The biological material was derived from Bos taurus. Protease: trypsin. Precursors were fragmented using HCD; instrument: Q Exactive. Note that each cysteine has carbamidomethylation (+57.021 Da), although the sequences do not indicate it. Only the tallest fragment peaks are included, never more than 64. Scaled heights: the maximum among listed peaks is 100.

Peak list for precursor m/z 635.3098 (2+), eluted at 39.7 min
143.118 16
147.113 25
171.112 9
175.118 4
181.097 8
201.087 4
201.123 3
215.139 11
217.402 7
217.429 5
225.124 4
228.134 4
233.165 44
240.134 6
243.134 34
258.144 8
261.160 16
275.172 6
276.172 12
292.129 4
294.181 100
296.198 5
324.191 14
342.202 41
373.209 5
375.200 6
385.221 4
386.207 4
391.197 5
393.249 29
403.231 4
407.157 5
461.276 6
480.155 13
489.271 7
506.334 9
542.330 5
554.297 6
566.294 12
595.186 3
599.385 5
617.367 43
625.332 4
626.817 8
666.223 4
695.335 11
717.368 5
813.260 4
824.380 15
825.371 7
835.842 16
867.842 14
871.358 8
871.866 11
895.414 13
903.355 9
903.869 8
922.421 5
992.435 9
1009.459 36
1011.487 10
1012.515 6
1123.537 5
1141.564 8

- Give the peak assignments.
  147.113 -> y1+ +K, 275.172 -> y2+ +Q, 403.231 -> y3+ +Q, 566.294 -> y4+ +Y, 695.335 -> y5+ +E, 824.380 -> y6+ +E, 895.414 -> y7+ +A, 1009.459 -> y8+ +N, 261.160 -> b2+ +FL, 375.200 -> b3+ +N, 258.144 -> y2-NH3+, 385.221 -> y3-H2O+, 386.207 -> y3-NH3+, 992.435 -> y8-NH3+, 233.165 -> a2+

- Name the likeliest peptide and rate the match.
  FLNAEEYQQK (confident)

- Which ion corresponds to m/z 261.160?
  Peak m/z 261.160 -> b2+: the first 2 residues (FL), charge 1+.